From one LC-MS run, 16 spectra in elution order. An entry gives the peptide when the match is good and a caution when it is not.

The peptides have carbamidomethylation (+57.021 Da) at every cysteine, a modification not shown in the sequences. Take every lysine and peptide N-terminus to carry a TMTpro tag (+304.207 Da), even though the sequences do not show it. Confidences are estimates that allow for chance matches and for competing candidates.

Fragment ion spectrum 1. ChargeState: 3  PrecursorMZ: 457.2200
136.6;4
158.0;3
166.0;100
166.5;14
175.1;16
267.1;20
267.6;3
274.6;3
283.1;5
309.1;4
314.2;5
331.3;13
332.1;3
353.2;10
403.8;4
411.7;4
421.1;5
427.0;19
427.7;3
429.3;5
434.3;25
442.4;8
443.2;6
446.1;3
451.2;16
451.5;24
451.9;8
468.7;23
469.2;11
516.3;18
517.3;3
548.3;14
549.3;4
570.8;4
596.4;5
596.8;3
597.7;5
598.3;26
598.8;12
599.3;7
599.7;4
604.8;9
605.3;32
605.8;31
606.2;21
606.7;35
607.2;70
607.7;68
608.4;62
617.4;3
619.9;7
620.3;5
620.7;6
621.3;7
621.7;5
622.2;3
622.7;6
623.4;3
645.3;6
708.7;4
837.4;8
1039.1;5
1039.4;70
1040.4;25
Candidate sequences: {"ENCESDRR": "99%"}
Explained intensity: 43% | Bonds covered: 5 of 7 | Source protein: Transcriptional regulator, MarR family (KY5_5522c, A0A291QFG2)
Peak assignments:
175.1  y1
331.3  y2
166.0  y2 2+
267.1  y4 2+
411.7  y6 2+
468.7  y7 2+
434.3  b1
548.3  b2
837.4  b4
1039.4  b6
598.3  b7 2+
314.2  y2-NH3
429.3  y3-NH3
516.3  y4-NH3
645.3  y5-NH3
451.5  p-H2O 3+
517.3  y4-NH3 isotope
549.3  b2 isotope
1040.4  b6 isotope

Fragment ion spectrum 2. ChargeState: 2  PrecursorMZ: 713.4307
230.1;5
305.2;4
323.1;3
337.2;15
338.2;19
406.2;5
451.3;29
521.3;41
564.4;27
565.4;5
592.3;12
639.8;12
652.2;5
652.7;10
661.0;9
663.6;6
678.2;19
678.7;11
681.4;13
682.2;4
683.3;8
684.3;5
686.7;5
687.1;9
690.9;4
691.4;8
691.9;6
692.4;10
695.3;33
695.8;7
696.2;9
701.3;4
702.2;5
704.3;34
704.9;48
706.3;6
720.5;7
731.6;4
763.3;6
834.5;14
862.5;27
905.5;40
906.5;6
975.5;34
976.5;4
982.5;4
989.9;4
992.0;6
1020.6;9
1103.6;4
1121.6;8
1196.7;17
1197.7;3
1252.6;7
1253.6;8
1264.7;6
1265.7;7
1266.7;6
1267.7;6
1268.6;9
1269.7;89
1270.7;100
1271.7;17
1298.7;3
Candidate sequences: {"TDANGVLK": "99%"}
Explained intensity: 36% | Bonds covered: 7 of 7 | Source protein: Secreted protein (KY5_1957c, A0A291Q657)
Peak assignments:
451.3  y1
564.4  y2
663.6  y3
720.5  y4
834.5  y5
905.5  y6
1020.6  y7
406.2  b1
521.3  b2
592.3  b3
706.3  b4
763.3  b5
862.5  b6
975.5  b7
704.9  p-H2O 2+
565.4  y2 isotope
906.5  y6 isotope
976.5  b7 isotope

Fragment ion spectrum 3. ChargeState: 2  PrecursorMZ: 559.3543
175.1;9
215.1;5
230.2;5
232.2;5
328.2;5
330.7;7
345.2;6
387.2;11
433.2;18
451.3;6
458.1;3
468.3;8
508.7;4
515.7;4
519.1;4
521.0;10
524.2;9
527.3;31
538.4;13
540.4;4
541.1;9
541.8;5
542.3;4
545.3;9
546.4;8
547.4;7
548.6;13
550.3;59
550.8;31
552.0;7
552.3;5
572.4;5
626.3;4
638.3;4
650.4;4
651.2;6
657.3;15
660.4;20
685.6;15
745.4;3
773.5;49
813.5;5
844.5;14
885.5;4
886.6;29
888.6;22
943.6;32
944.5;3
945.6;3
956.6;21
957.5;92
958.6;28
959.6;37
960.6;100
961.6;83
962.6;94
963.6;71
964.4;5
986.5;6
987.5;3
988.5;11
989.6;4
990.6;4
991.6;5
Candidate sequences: {"QINIIGR": "99%"}
Explained intensity: 24% | Bonds covered: 6 of 6 | Source protein: Methionine aminopeptidase (map, A0A291Q769)
Peak assignments:
175.1  y1
232.2  y2
345.2  y3
572.4  y5
685.6  y6
433.2  b1
546.4  b2
660.4  b3
773.5  b4
886.6  b5
943.6  b6
215.1  y2-NH3
328.2  y3-NH3
550.3  p-H2O 2+
944.5  b6 isotope

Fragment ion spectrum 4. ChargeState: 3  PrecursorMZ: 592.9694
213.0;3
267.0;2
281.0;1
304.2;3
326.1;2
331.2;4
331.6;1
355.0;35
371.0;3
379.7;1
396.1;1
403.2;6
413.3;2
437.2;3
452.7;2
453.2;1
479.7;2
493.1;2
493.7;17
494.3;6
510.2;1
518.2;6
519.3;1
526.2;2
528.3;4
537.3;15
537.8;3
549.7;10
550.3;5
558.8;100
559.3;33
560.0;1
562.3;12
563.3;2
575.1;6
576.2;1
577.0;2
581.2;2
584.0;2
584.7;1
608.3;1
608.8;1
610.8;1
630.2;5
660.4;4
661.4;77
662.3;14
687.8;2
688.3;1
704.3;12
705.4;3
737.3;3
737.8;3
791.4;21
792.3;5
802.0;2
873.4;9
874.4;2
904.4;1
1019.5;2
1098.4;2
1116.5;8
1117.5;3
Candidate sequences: {"GAEVPDLSDADVER": "99%"}
Explained intensity: 70% | Bonds covered: 8 of 13 | Source protein: NAD-specific glutamate dehydrogenase, large form (KY5_3163c, A0A291Q8Z4)
Peak assignments:
304.2  y2
403.2  y3
518.2  y4
704.3  y6
791.4  y7
904.4  y8
452.7  y8 2+
1116.5  y10
558.8  y10 2+
562.3  b3
661.4  b4
873.4  b6
493.7  b7 2+
537.3  b8 2+
630.2  b10 2+
687.8  b11 2+
737.3  b12 2+
549.7  y10-H2O 2+
528.3  b8-H2O 2+
519.3  y4 isotope
563.3  b3 isotope
662.3  b4 isotope
705.4  y6 isotope
792.3  y7 isotope
874.4  b6 isotope
1117.5  y10 isotope

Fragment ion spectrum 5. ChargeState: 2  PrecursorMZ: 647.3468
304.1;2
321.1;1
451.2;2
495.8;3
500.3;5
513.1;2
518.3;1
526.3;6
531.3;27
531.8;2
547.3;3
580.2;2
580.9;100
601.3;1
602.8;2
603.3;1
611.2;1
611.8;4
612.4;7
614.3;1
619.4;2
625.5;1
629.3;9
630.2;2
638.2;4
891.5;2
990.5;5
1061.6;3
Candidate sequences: {"ALDESAVAVD": "90%"}
Explained intensity: 7% | Bonds covered: 3 of 9 | Source protein: Cystathionine gamma-lyase (KY5_4018, A0A291QC05)
Peak assignments:
304.1  y3
891.5  b6
990.5  b7
1061.6  b8
638.2  p-H2O 2+

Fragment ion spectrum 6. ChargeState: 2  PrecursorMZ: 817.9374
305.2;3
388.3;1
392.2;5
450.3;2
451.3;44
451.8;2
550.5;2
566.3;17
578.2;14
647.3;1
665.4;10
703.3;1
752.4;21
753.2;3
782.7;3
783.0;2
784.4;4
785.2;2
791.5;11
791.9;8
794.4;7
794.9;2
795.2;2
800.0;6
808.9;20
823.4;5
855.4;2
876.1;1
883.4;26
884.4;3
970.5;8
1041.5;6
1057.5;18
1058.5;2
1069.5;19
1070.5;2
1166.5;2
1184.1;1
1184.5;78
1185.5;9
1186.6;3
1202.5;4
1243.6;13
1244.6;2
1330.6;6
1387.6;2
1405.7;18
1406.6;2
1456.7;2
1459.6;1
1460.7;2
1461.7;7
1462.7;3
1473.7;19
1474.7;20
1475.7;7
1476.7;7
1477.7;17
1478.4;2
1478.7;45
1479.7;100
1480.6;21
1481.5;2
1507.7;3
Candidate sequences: {"SGESFAWDK": "99%"}
Explained intensity: 49% | Bonds covered: 7 of 8 | Source protein: Alpha-1,2-mannosidase (KY5_6162c, A0A291QH95)
Peak assignments:
451.3  y1
566.3  y2
752.4  y3
823.4  y4
970.5  y5
1057.5  y6
1243.6  y8
392.2  b1
578.2  b3
665.4  b4
883.4  b6
1069.5  b7
1184.5  b8
647.3  b4-H2O
794.4  b5-H2O
784.4  a5
855.4  a6
1041.5  a7
808.9  p-H2O 2+
884.4  b6 isotope
1058.5  y6 isotope
1070.5  b7 isotope
1185.5  b8 isotope
1244.6  y8 isotope

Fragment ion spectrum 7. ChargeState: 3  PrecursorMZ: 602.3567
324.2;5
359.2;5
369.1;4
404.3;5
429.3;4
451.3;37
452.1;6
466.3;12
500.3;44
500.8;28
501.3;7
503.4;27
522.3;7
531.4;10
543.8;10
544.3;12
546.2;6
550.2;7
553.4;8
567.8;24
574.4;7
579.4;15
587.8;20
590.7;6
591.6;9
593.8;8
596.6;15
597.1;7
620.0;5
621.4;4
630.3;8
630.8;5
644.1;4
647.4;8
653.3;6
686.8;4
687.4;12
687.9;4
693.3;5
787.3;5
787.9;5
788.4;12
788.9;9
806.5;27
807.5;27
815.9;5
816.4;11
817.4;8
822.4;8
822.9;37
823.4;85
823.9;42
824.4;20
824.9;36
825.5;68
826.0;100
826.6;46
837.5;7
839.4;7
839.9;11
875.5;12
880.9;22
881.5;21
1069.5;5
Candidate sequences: {"KFDLFLSGNR": "80%", "something unlisted": "20%"}
Peak assignments:
546.2  y5
693.3  y6
806.5  y7
500.3  b3 2+
630.3  b5 2+
687.4  b6 2+
816.4  b9 2+
596.6  p-H2O 3+

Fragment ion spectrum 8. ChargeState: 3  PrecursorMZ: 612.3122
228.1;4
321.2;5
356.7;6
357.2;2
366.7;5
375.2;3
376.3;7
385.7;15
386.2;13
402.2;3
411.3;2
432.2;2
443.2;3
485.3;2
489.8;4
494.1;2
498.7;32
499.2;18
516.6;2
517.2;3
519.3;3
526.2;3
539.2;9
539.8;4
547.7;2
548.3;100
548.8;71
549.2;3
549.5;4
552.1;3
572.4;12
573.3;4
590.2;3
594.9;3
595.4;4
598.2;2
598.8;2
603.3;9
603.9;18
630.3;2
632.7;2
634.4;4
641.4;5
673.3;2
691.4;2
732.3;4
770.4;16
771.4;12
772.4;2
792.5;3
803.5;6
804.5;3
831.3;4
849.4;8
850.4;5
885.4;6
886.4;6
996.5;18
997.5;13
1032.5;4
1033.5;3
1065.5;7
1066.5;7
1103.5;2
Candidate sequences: {"APVCAFDPFDHVR": "90%"}
Explained intensity: 17% | Bonds covered: 8 of 12 | Source protein: Diacylglycerol O-acyltransferase (KY5_7376, A0A291QLP0)
Peak assignments:
411.3  y3
526.2  y4
770.4  y6
385.7  y6 2+
885.4  y7
1032.5  y8
1103.5  y9
376.3  b1
572.4  b3
732.3  b4
803.5  b5
1065.5  b7
573.3  b3 isotope
804.5  b5 isotope

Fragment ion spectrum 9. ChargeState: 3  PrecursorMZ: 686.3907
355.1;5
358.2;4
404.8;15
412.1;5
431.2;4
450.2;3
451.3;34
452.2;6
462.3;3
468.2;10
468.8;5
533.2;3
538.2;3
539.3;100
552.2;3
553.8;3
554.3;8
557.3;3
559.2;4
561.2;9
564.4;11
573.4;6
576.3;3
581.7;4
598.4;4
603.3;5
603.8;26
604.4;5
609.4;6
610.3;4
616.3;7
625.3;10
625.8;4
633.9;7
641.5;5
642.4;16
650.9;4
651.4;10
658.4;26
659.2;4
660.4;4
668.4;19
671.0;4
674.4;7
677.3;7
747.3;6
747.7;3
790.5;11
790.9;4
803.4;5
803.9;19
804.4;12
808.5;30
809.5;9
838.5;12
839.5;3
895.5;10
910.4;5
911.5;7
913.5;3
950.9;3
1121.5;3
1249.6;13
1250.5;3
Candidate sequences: {"LDGTFGPEQPFIK": "99%"}
Explained intensity: 33% | Bonds covered: 6 of 12 | Source protein: Putative secreted alkaline phosphatase (KY5_0421, A0A291Q135)
Peak assignments:
451.3  y1
564.4  y2
808.5  y4
404.8  y4 2+
468.8  y5 2+
838.5  b5
895.5  b6
561.2  b8 2+
1249.6  b9
625.3  b9 2+
803.9  b12 2+
790.5  y4-H2O
452.2  y1 isotope
809.5  y4 isotope
839.5  b5 isotope
1250.5  b9 isotope

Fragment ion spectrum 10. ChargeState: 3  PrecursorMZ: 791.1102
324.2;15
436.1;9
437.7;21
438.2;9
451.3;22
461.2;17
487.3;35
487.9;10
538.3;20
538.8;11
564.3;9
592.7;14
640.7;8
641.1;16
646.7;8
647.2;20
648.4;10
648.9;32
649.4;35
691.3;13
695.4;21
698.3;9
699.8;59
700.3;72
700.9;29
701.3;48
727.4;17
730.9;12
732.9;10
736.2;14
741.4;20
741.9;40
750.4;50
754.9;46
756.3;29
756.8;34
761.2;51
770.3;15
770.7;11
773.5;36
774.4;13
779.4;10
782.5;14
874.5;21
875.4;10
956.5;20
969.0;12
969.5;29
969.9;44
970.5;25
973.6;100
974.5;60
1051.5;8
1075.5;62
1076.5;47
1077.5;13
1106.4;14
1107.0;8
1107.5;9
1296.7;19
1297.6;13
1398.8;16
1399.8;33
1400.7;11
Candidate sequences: {"LAQEAGVPLIPM[+15.9949]ALWGTQR": "90%"}
Explained intensity: 36% | Bonds covered: 6 of 18
Peak assignments:
461.2  y4
647.2  y5
324.2  y5 2+
1075.5  y9
538.3  y9 2+
1398.8  y12
700.3  y12 2+
874.5  b6
973.6  b7
592.7  b9 2+
1296.7  b10
648.9  b10 2+
956.5  b7-NH3 or b15 2+
648.4  y5 isotope
875.4  b6 isotope
974.5  b7 isotope
1076.5  y9 isotope
1297.6  b10 isotope

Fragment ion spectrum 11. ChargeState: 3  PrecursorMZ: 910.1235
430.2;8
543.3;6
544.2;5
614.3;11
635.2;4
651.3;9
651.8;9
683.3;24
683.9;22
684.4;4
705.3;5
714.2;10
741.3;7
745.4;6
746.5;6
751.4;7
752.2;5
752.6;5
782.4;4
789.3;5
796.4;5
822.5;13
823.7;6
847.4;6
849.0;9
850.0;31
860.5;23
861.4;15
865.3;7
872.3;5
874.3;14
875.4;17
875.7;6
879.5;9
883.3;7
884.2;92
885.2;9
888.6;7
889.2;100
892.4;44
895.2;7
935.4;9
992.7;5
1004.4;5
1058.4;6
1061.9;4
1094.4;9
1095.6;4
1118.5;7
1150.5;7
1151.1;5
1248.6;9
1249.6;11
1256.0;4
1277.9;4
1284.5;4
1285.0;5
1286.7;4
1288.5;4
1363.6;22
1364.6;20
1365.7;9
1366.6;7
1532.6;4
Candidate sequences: {"IDIVDWSDDPAEM[+15.9949]VAHALSPAR": "99%"}
Explained intensity: 21% | Bonds covered: 8 of 21 | Source protein: Transcription termination/antitermination protein NusA (nusA, A0A291QH72)
Peak assignments:
430.2  y4
543.3  y5
614.3  y6
751.4  y7
683.3  y13 2+
935.4  y17 2+
745.4  b4
860.5  b5
1248.6  b8
1363.6  b9
861.4  b5 isotope
1364.6  b9 isotope

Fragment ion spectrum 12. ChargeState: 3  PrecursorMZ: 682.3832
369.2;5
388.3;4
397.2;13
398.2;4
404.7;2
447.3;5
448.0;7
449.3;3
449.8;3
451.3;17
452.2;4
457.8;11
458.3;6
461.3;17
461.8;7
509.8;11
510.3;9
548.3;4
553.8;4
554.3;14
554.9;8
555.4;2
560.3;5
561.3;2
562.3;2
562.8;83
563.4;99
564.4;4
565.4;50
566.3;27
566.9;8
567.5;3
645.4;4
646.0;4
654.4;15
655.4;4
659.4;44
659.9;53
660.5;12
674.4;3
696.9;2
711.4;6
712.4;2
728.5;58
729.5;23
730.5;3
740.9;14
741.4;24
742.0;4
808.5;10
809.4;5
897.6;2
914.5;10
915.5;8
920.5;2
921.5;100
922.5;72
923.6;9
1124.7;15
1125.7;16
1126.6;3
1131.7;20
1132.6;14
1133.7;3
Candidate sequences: {"DSFPGIPLWYNK": "99%"}
Explained intensity: 60% | Bonds covered: 8 of 11 | Source protein: Dipeptide-binding ABC transporter, periplasmic substrate-binding component (KY5_5211, A0A291QEU3)
Peak assignments:
451.3  y1
565.4  y2
728.5  y3
914.5  y4
457.8  y4 2+
1124.7  y6
562.8  y6 2+
654.4  b3
808.5  b5
921.5  b6
461.3  b6 2+
509.8  b7 2+
1131.7  b8
659.4  b9 2+
740.9  b10 2+
711.4  y3-NH3
897.6  y4-NH3
655.4  b3 isotope
712.4  y3-NH3 isotope
729.5  y3 isotope
809.4  b5 isotope
922.5  b6 isotope
1132.6  b8 isotope

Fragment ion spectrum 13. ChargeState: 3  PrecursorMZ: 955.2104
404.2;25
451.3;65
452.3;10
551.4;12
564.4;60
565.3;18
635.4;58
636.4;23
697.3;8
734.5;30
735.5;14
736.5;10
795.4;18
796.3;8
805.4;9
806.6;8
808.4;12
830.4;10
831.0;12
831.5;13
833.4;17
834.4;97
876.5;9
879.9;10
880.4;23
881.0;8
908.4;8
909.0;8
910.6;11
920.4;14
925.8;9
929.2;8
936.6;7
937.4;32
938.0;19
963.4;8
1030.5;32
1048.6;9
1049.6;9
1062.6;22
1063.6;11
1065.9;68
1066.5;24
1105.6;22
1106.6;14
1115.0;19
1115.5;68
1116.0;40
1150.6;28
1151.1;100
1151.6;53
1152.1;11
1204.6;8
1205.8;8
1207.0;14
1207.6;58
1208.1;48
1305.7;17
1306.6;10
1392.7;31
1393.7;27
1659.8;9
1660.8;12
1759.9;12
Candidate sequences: {"VFPFPAVGDASPAVVGGDAAVALK": "99%"}
Explained intensity: 64% | Bonds covered: 17 of 23 | Source protein: Alpha-glucosides-binding periplasmic protein AglE (KY5_3136, A0A291Q9P4)
Peak assignments:
451.3  y1
564.4  y2
635.4  y3
734.5  y4
805.4  y5
876.5  y6
1048.6  y8
1105.6  y9
1204.6  y10
404.2  b1
551.4  b2
795.4  b4
963.4  b6
1062.6  b7
1305.7  b10
1392.7  b11
697.3  b11 2+
1659.8  b14
831.0  b14 2+
880.4  b15 2+
909.0  b16 2+
937.4  b17 2+
1030.5  b19 2+
1065.9  b20 2+
1115.5  b21 2+
1151.1  b22 2+
1207.6  b23 2+
452.3  y1 isotope
565.3  y2 isotope
636.4  y3 isotope
735.5  y4 isotope
796.3  b4 isotope
1063.6  b7 isotope
1106.6  y9 isotope
1306.6  b10 isotope
1393.7  b11 isotope

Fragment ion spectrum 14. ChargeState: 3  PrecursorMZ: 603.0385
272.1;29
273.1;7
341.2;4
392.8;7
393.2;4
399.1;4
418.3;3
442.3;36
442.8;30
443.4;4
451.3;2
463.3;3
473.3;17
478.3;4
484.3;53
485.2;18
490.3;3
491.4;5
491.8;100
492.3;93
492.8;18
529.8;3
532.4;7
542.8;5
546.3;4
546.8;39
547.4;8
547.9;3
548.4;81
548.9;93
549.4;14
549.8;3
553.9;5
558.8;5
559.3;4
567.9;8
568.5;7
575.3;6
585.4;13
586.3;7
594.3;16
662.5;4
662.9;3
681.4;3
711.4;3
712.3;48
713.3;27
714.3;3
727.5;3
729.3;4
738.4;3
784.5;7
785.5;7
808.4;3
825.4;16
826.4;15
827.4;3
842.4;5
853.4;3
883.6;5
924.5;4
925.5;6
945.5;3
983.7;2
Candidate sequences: {"IPVIGVVLIDPDPR": "90%"}
Explained intensity: 42% | Bonds covered: 8 of 13 | Source protein: Polysaccharide chain length determinant N-terminal domain-containing protein (KY5_0163c, A0A291Q0G5)
Peak assignments:
272.1  y2
484.3  y4
712.3  y6
825.4  y7
924.5  y8
418.3  b1
727.5  b4
784.5  b5
883.6  b6
491.8  b7 2+
548.4  b8 2+
662.5  b10 2+
485.2  y4 isotope
713.3  y6 isotope

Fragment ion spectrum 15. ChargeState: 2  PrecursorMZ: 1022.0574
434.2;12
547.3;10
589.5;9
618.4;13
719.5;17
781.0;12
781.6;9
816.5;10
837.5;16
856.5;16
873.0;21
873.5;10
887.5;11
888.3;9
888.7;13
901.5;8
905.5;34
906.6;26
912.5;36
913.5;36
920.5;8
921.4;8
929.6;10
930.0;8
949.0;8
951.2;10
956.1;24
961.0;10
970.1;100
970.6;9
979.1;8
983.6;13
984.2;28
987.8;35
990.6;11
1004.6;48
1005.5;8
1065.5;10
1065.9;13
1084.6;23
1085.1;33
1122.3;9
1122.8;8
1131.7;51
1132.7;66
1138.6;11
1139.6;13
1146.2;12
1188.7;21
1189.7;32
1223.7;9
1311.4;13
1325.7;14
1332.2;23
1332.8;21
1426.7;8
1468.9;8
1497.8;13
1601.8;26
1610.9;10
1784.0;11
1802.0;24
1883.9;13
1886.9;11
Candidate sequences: {"EIATWILGPSLDSLHS": "90%"}
Explained intensity: 20% | Bonds covered: 7 of 15 | Source protein: N-acylneuraminate cytidylyltransferase (KY5_4997, A0A291QF02)
Peak assignments:
912.5  y9
1138.6  y11
434.2  b1
547.3  b2
618.4  b3
719.5  b4
905.5  b5
1131.7  b7
1188.7  b8
887.5  b5-H2O
1468.9  b11-NH3
990.6  a6

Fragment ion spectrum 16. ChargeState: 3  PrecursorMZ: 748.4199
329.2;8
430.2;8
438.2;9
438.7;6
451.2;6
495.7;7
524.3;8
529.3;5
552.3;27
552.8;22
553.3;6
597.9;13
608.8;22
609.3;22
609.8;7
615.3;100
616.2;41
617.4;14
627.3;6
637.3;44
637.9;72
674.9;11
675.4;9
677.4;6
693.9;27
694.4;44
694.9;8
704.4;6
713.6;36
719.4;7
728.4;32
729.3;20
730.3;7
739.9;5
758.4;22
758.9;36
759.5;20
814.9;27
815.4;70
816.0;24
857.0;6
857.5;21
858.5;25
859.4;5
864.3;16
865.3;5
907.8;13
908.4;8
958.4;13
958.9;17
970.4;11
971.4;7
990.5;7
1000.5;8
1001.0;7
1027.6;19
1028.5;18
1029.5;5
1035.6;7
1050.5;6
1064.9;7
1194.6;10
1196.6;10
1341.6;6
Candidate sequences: {"VTEAAVDLLGLELPDDIR": "90%"}
Explained intensity: 41% | Bonds covered: 6 of 17 | Source protein: Uncharacterized protein (KY5_0905c, A0A291Q325)
Peak assignments:
615.3  y5
728.4  y6
857.5  y7
970.4  y8
1027.6  y9
627.3  y11 2+
990.5  b7
608.8  b9 2+
637.3  b10 2+
694.4  b11 2+
758.9  b12 2+
815.4  b13 2+
677.4  a4
616.2  y5 isotope
971.4  y8 isotope

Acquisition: The sample is from Streptomyces formicae. Sample conditions: material: whole-cell biomass; medium: SFM agar; time: 5 days growth. The peptides come from proteins digested with trypsin. Spectra were acquired by CID fragmentation; the instrument was Orbitrap Eclipse. Fragment m/z values are accurate only to about 0.5.